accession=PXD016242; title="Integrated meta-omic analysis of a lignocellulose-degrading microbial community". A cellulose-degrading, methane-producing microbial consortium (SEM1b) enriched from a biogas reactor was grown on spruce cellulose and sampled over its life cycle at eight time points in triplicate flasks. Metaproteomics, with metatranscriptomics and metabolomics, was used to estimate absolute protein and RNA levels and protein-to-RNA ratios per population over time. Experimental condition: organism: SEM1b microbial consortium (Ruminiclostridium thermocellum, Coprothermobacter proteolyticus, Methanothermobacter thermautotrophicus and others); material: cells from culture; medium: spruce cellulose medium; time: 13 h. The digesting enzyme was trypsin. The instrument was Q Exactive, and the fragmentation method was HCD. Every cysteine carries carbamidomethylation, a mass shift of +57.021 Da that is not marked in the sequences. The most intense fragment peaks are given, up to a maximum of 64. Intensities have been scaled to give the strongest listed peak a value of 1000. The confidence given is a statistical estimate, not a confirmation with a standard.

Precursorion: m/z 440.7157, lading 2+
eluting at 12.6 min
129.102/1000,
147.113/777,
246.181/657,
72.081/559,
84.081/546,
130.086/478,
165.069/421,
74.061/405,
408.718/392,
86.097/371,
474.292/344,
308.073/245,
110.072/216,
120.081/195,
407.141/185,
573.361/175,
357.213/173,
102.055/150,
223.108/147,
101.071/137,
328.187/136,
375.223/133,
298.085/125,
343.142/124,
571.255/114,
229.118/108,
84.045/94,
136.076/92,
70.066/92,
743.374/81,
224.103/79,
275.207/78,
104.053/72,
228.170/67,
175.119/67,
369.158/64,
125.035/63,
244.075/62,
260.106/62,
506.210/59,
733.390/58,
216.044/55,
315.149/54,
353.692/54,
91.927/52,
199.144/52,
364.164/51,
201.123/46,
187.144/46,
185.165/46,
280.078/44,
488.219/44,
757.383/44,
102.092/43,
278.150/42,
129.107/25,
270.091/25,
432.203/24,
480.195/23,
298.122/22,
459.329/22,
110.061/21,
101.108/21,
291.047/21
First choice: M[Oxidation]CVVEVK (prob. 0.99)
Modified residues: oxidation on M1
Calculated mass: 879.4194 Da
Explained intensity: 65%
Observed mass: 879.417 Da
Peaks accounted for: y1-H2O = 129.10 | y1 = 147.11 | y2 = 246.18 | immonium V = 72.08 | immonium K-NH3 = 84.08 | y1-NH3 = 130.09 | parent-CH4SO++ = 408.72 | y4 = 474.29 | b2 = 308.07 | b3 = 407.14 | y5 = 573.36 | y3-H2O = 357.21 | immonium E = 102.06 | int VVE = 328.19 | y3 = 375.22 | b3-CH4SO = 343.14 | b5-CH4SO = 571.26 | immonium E-H2O = 84.05 | immonium M = 104.05 | y2-H2O = 228.17 | b2-CH4SO = 244.08 | b4 = 506.21 | y6 = 733.39 | a2 = 280.08 | int CVVE = 488.22 | parent-NH3++ = 432.20 | immonium K = 101.11